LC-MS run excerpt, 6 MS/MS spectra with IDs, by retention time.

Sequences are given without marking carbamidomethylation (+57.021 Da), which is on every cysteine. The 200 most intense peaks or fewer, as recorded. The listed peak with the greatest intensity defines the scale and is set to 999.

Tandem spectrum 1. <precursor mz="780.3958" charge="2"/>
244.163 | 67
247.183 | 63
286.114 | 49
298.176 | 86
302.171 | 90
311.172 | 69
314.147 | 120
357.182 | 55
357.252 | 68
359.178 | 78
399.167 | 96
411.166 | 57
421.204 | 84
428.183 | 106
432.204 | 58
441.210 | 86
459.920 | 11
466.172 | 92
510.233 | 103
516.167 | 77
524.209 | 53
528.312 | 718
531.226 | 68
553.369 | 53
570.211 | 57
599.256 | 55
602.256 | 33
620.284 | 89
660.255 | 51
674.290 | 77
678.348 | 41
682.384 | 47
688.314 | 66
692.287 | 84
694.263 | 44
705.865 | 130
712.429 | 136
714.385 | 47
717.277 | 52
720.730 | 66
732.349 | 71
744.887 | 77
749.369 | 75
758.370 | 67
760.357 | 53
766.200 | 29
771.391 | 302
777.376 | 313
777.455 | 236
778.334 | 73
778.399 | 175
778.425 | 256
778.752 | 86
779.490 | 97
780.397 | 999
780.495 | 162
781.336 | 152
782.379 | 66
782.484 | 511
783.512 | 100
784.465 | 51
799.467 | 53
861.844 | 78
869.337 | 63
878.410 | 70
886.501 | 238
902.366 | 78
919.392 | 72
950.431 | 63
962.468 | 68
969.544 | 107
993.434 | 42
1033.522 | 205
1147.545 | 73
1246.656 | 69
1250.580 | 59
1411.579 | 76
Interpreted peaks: int PVN = 311.172 | b3 = 314.147 | b4-17 = 411.166 | b4 = 428.183 | b5-17 = 510.233 | y5 = 528.312 | b6 = 674.290 | y7 = 712.429 | prec-18^2+ = 771.391 | prec^2+ = 780.397 | y8 = 799.467 | y9 = 886.501 | b9-17 = 902.366 | b9 = 919.392 | y10 = 1033.522 | y12 = 1246.656
Best candidate: NAQNVM[Oxidation]SSALPVNAK
Match confidence: secure
Mods: oxidation on M6
Chemical formula: C64H110N20O23S
Neutral mass: 1558.777 Da
Order taken from the database: N1-Q3, P11-K15

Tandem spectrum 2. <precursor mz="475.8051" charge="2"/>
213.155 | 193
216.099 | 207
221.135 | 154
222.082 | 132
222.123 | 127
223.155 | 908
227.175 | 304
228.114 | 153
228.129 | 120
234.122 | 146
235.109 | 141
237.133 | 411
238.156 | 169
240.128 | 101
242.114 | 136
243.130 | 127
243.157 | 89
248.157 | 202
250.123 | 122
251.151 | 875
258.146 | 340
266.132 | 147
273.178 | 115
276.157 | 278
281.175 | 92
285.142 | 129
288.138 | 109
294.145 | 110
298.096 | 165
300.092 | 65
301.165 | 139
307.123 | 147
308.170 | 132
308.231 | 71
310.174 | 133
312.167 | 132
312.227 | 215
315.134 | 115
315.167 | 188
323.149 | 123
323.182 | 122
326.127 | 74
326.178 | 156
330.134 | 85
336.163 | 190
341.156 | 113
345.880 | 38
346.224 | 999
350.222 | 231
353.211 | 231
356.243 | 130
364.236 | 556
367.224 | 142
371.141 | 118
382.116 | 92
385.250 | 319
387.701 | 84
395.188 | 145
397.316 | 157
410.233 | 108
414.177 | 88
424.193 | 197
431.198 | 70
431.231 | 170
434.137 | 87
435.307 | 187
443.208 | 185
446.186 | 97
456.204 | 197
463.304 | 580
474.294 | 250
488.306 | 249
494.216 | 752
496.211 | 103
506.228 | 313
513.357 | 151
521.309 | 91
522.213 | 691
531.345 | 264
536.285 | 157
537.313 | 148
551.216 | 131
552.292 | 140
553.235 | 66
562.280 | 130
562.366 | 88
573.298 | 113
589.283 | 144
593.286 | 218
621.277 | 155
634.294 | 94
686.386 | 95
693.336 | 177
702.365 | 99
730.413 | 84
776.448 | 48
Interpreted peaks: a2 = 223.155 | b2 = 251.151 | y2-18 = 258.146 | y2 = 276.157 | int LVV = 312.227 | b3-18 = 346.224 | b3 = 364.236 | a4 = 435.307 | b4 = 463.304 | y4 = 488.306 | b5 = 562.366
Best candidate: HILVVLEK
Match confidence: probable
Mods: none
Chemical formula: C45H79N11O11
Neutral mass: 949.596 Da
Order taken from the database: H1-I2, E7-K8

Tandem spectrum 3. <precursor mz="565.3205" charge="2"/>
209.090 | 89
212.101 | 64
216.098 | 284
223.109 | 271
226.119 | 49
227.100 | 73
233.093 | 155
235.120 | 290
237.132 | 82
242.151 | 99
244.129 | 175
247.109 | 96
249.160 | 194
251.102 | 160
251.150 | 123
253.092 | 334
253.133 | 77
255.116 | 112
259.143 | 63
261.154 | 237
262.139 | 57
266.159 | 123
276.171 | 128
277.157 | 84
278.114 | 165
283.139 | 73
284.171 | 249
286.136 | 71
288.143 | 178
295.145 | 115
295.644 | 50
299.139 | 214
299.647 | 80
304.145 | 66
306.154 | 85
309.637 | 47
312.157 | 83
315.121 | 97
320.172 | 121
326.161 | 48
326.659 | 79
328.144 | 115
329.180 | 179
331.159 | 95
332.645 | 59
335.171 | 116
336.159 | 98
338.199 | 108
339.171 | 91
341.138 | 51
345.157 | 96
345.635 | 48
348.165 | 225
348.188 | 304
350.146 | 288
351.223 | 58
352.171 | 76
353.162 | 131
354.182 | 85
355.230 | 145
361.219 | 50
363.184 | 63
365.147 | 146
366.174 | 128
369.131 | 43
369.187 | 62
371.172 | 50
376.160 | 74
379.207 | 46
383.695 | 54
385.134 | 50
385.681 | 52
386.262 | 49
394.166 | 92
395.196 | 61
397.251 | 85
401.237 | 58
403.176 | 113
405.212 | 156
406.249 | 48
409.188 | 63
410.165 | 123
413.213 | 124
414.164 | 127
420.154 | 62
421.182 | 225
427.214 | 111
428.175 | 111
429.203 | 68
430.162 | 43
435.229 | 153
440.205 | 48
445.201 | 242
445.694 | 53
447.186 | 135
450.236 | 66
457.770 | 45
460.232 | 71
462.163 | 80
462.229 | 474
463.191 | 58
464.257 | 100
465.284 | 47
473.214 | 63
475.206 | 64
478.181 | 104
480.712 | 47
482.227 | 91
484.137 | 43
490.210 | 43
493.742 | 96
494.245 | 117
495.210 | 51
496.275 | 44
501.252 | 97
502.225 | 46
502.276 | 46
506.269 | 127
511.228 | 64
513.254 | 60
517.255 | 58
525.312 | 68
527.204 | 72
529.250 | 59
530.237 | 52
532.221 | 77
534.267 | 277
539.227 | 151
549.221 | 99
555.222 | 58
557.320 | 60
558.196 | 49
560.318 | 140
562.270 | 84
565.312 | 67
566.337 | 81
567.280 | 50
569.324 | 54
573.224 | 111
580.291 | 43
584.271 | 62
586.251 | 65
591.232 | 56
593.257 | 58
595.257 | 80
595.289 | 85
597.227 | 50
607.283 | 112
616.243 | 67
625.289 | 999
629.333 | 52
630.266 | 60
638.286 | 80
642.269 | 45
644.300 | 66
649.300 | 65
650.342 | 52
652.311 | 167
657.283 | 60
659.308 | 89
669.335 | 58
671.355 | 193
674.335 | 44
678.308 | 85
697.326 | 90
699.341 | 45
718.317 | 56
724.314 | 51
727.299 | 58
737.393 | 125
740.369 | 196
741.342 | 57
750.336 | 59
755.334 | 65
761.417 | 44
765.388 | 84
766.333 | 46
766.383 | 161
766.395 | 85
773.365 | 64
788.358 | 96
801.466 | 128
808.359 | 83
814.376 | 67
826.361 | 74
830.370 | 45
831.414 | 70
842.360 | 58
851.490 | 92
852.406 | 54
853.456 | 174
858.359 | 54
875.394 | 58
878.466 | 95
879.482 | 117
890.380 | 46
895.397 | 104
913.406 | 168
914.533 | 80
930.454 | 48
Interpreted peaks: b2 = 216.098 | y2-18 = 266.159 | y2 = 284.171 | b3-17 = 312.157 | b3 = 329.180 | y3 = 397.251 | y6^2+ = 401.237 | y7^2+ = 457.770 | y4 = 560.318 | y5-17 = 671.355 | y6 = 801.466 | y7 = 914.533
Best candidate: SQLLQYIHK
Match confidence: probable
Mods: none
Chemical formula: C52H84N14O14
Neutral mass: 1128.626 Da
Order taken from the database: S1-Q2, L4-Q5, H8-K9

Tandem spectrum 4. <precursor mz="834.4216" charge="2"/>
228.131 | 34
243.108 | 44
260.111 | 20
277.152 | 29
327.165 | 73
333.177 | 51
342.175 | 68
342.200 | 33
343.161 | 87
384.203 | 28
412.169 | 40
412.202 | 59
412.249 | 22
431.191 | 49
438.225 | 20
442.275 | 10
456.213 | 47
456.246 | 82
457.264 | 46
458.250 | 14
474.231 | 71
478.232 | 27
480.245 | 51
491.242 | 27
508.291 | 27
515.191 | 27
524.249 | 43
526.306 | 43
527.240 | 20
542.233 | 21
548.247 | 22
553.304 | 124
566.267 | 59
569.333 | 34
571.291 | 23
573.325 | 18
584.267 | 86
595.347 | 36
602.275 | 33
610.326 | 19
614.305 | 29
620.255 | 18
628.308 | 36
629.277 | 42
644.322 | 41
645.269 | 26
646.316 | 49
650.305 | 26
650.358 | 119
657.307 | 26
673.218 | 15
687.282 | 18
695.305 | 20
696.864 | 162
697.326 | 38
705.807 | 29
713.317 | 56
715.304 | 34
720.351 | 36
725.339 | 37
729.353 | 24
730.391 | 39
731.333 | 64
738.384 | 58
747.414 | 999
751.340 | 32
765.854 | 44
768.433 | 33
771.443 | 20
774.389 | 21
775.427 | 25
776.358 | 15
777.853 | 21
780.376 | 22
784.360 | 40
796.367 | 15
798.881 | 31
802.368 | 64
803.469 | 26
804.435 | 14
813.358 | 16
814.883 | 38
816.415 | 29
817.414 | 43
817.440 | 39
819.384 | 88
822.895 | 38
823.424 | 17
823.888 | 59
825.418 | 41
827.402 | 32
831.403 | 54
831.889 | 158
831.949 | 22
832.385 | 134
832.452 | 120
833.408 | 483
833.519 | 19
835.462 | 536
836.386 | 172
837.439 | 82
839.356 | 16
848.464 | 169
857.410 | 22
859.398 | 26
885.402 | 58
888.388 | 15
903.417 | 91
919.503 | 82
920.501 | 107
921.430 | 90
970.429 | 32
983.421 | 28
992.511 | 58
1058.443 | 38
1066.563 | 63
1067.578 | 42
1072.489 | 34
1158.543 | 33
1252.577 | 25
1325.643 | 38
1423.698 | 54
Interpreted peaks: int PTQ = 327.165 | y3-17 = 342.175 | b5-18 = 456.213 | y4 = 456.246 | int PTQF = 474.231 | y5 = 553.304 | b6-18 = 584.267 | b6 = 602.275 | int PTQFAT = 646.316 | y6 = 650.358 | y13^2+ = 696.864 | y7-17 = 730.391 | b7-18 = 731.333 | y14-18^2+ = 738.384 | y7 = 747.414 | b8-18 = 802.368 | prec-18^2+ = 825.418 | y8 = 848.464 | b9-18 = 903.417 | y9 = 919.503 | b9 = 921.430 | y10 = 1066.563
Best candidate: SSTPTQFATPPPPPSR
Match confidence: probable
Mods: none
Chemical formula: C74H114N20O24
Neutral mass: 1666.829 Da
Order taken from the database: S1-T3, P4-Q6, P13-R16

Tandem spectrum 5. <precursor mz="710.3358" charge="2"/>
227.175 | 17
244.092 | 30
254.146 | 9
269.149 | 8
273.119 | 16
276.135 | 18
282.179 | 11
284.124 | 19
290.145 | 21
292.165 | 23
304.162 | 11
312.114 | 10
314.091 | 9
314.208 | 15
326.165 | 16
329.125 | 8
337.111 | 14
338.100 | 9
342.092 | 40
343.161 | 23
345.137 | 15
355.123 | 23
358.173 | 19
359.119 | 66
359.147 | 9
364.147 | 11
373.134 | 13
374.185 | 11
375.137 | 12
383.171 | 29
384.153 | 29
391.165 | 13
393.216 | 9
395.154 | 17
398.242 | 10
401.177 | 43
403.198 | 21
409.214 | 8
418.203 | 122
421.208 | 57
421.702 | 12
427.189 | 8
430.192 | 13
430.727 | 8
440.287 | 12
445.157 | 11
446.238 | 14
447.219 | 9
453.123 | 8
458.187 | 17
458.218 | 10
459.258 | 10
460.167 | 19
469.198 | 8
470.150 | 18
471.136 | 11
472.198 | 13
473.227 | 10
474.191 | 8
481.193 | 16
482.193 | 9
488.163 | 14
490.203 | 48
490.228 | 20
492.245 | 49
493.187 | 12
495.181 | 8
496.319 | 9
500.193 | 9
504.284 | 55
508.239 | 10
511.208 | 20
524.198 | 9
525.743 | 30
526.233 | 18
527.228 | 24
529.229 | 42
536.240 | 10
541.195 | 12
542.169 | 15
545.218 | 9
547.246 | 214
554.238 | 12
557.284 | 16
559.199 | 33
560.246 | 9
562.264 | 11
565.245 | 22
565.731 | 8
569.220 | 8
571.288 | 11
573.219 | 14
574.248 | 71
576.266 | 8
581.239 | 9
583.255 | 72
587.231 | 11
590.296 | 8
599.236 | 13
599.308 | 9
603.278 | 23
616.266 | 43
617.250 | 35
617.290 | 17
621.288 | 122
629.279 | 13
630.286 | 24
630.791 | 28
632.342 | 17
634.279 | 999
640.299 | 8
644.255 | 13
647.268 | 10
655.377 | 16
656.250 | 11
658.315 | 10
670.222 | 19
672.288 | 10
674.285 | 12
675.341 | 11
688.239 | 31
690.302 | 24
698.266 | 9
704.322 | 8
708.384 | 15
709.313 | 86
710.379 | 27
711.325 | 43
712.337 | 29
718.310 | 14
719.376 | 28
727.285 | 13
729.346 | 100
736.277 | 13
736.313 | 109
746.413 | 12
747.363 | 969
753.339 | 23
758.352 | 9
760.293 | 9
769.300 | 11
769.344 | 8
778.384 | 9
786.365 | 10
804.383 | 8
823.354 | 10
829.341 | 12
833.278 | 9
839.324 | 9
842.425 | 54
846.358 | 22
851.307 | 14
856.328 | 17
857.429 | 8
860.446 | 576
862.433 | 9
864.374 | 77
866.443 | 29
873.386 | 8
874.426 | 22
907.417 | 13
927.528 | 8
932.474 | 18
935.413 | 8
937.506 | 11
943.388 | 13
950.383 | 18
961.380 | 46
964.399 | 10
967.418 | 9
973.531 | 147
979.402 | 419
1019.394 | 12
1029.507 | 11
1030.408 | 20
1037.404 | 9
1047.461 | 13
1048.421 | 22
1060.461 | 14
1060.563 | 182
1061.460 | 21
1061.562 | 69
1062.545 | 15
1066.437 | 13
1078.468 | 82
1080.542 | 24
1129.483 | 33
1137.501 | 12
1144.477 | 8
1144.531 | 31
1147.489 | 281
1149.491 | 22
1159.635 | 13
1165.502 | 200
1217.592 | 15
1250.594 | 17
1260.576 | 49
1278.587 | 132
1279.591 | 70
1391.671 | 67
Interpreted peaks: b2 = 276.135 | b3 = 391.165 | y4-64 = 440.287 | y4 = 504.284 | y6 = 632.342 | y7-64 = 655.377 | y7 = 719.376 | y8 = 866.443 | y9 = 1029.507 | y10-64 = 1080.542 | y10 = 1144.531
Best candidate: FQDYFSGAPLM[Oxidation]K
Match confidence: probable
Mods: oxidation on M11
Chemical formula: C66H94N14O19S
Neutral mass: 1418.657 Da
Order taken from the database: F1-Q2, G7-A8, P9-K12

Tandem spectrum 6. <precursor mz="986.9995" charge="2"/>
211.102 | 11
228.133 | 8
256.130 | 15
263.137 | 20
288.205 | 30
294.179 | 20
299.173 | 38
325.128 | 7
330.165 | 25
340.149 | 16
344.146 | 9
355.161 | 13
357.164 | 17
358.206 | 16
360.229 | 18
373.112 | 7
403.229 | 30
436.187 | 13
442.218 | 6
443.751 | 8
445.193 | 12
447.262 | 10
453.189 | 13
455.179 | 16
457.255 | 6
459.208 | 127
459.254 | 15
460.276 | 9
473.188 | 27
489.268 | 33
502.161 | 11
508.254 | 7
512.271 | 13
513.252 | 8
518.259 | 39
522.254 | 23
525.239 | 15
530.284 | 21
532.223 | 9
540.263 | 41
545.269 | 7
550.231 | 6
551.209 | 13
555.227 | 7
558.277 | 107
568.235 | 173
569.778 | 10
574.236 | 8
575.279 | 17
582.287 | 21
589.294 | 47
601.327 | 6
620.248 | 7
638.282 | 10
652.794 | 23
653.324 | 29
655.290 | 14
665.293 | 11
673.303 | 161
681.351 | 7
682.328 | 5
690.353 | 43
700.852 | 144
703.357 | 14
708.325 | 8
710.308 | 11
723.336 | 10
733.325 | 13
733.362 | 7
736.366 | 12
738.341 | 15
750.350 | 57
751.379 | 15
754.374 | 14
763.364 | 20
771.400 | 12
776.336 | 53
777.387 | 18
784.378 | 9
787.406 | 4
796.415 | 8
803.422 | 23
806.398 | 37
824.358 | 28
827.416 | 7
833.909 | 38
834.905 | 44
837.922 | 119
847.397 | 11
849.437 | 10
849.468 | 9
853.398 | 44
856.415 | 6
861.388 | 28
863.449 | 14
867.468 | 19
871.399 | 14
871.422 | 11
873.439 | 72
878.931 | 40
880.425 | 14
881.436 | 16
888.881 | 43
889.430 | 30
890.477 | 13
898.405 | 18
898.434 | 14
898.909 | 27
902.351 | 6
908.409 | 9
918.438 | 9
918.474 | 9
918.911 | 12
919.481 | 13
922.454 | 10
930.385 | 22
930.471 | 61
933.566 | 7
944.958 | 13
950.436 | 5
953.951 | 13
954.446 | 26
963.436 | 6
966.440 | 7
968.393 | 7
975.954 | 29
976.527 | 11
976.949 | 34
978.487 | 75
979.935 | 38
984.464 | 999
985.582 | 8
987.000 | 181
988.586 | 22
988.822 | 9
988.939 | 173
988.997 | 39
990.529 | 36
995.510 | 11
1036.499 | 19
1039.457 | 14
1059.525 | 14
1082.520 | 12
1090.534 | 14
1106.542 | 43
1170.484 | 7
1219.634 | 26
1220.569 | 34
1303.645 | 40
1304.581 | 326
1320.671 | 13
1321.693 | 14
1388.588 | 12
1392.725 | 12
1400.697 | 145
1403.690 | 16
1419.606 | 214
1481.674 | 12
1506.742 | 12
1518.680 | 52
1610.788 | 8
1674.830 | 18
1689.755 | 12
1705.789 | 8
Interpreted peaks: b2 = 228.133 | y2 = 294.179 | b3 = 299.173 | y9-17^2+ = 545.269 | b6 = 582.287 | b7 = 653.324 | y6-17 = 733.362 | b8-18 = 736.366 | b8 = 754.374 | y15^2+ = 837.922 | b9-18 = 849.437 | b9 = 867.468 | y16^2+ = 873.439 | y17^2+ = 930.471 | y8 = 978.487 | prec^2+ = 987.000 | b10 = 995.510 | y9 = 1106.542 | y10 = 1219.634 | y11-17 = 1303.645 | y11 = 1320.671 | y13 = 1506.742 | y15 = 1674.830
Best candidate: INAPADATIQVENINDFK
Match confidence: probable
Mods: none
Chemical formula: C86H137N23O30
Neutral mass: 1971.984 Da
Order taken from the database: P4-A5, V11-D16, F17-K18

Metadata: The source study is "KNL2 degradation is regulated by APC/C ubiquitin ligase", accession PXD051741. The sample is from Arabidopsis thaliana. The sample: extract: IgG bead affinity purification, in-gel tryptic digest. Digestion protease: trypsin. Spectra were acquired on maXis.